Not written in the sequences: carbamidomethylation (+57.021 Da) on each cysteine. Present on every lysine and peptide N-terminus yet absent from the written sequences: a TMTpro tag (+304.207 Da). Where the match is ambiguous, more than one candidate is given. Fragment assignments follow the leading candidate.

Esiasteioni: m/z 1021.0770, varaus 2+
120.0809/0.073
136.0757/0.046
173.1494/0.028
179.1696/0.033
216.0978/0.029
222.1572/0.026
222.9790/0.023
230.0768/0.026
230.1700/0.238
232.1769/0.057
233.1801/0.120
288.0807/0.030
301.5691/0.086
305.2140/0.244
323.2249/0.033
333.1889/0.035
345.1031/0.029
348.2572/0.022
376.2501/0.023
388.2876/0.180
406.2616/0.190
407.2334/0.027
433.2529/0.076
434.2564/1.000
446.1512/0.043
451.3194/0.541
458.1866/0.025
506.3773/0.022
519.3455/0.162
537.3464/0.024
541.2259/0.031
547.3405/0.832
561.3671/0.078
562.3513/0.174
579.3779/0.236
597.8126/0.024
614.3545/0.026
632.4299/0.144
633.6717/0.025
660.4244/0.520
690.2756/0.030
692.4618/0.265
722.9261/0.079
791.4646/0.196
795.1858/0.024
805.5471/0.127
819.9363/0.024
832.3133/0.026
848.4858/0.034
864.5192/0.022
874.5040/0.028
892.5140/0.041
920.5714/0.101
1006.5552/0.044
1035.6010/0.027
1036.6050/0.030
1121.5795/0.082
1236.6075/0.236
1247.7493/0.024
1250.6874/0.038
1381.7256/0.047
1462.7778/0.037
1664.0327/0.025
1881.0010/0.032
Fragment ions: int(TN) (216.0978), int(ND) (230.0768), intact tag (305.2140), int(NDD) (345.1031), a1 (406.2616), b1 (434.2564), int(TNDD) (446.1512), y1 (451.3194), int(NDDI) (458.1866), a2 (519.3455), b2 (547.3405), y2-18 (561.3671), y2-17 (562.3513), y2 (579.3779), a3 (632.4299), b3 (660.4244), y3 (692.4618), b4 (791.4646), y4 (805.5471), a5 (864.5192), b5-18 (874.5040), b5 (892.5140), y5 (920.5714), b6 (1006.5552), y6 (1035.6010), y6 isotope (1036.6050), b7 (1121.5795), b8 (1236.6075), y8 (1250.6874), y9 (1381.7256), b10 (1462.7778)
Best candidate: ELIMTNDDILQK [secure, 99%]
Chemical formula: C77[13C]14H155N17[15N]4O28S
Calculated monoisotopic mass: 2040.1422 Da
Explained intensity: 78%
Bond coverage: 11 of 11
Source protein: Armadillo repeat-containing protein 8 (Armc8, F1M943)
Position in protein: 591-602
Neutral mass: 2040.139 Da

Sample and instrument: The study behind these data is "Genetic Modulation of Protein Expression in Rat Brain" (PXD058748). Material from Rattus norvegicus was analysed. Conditions of this sample: material: whole brain. The proteins underwent trypsin digestion. Measured on Orbitrap Fusion (HCD).